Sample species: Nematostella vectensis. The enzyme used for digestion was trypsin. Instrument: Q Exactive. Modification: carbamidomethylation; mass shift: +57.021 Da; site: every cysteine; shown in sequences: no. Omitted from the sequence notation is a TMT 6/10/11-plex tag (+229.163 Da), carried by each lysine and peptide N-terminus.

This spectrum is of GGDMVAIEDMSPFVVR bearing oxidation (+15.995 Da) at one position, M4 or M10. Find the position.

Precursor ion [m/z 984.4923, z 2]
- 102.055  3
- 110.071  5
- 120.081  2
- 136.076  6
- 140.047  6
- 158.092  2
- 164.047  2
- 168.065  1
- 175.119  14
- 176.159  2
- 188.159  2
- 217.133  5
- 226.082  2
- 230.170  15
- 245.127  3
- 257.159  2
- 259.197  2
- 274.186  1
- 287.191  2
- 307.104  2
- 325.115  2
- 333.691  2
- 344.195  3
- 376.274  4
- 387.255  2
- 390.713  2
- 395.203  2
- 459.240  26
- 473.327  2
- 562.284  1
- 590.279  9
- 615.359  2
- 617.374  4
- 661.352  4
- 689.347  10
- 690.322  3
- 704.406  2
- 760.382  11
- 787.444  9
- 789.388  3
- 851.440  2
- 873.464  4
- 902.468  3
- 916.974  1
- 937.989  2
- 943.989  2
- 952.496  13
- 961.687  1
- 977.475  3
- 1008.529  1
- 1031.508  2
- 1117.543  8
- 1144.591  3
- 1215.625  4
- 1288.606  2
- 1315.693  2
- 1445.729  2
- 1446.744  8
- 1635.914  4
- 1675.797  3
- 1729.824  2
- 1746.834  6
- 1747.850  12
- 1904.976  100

The evidence from b(4) at 590.279, b(5) at 689.347 and b(6) at 760.382 fits M10 and not M4. The answer is M10, corresponding to GGDMVAIEDM(ox)SPFVVR.

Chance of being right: 0.99
Fragment annotation: 175.12 [y(1)], 274.19 [y(2)], 617.37 [y(5)], 704.41 [y(6)], 851.44 [y(7)], 287.19 [b(1)], 459.24 [b(3)], 590.28 [b(4)], 689.35 [b(5)], 760.38 [b(6)], 873.46 [b(7)], 1117.54 [b(9)], 158.09 [y(1)-17], 257.16 [y(2)-17], 787.44 [y(7)-64], 902.47 [y(8)-64], 1031.51 [y(9)-64], 1144.59 [y(10)-64], 1215.63 [y(11)-64], 259.20 [a(1)], 562.28 [a(4)], 661.35 [a(5)], 952.50 [precursor-64^2+], 344.20 [internal PFV], 102.06 [imm. E], 120.08 [imm. F], 230.17 [whole tag]